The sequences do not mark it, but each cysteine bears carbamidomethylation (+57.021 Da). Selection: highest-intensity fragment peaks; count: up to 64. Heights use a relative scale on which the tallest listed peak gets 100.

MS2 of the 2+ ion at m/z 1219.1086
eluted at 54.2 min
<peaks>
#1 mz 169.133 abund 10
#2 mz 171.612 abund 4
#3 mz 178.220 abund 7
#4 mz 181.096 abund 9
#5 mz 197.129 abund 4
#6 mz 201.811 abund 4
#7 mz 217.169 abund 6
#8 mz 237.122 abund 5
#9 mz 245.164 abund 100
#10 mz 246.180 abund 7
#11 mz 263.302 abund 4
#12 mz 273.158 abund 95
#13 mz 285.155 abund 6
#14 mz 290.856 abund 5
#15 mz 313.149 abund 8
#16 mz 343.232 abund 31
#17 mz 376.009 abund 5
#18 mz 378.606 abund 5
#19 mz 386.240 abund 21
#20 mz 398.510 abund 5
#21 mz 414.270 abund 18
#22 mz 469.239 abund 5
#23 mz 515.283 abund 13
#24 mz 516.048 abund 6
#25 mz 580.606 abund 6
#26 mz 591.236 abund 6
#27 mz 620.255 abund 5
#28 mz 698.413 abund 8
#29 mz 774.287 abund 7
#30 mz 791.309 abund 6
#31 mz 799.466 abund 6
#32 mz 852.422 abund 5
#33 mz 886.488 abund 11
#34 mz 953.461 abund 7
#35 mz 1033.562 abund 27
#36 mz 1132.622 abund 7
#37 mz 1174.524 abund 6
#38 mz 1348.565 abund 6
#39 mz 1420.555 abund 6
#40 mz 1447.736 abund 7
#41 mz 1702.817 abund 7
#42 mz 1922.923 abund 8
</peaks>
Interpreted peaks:
169.133  PV-CO internal
197.129  PV internal
245.164  a(2)
246.180  y(2)
273.158  b(2)
285.155  NGL internal
343.232  y(3)
386.240  b(3)
414.270  y(4)
515.283  b(4)
591.236  PTYND internal
698.413  y(7)
799.466  y(8)
886.488  y(9)
953.461  y(18)-NH3(2+)
1033.562  y(10)
1132.622  y(11)
1447.736  y(14)
1922.923  y(18)
Possible peptides: {"[+26.0157]-FVIEPTYNDAEVFSTNGLAPVK": 0.90}
Calculated mass: 2436.2213 Da
Cleavages seen: 12 of 21
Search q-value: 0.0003
Protein: WG repeat-containing protein (Fjoh_1108, A5FKY2)
Observed mass: 2436.203 Da
Order not fixed by the main ion series: F1-V2, P5-N8, D9-E11, N16-L18, V21-K22

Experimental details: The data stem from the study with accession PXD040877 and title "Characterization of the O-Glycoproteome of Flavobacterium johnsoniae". The sample material stems from Flavobacterium johnsoniae UW101. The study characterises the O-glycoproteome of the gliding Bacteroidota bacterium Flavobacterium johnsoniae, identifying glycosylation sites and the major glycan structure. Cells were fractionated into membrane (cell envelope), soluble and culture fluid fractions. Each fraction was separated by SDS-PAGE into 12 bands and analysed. The sample: strain: UW101; material: soluble fraction; extract: SDS-PAGE gel bands, trypsin digest. Digest: trypsin. The measurements were made on Orbitrap Fusion Lumos.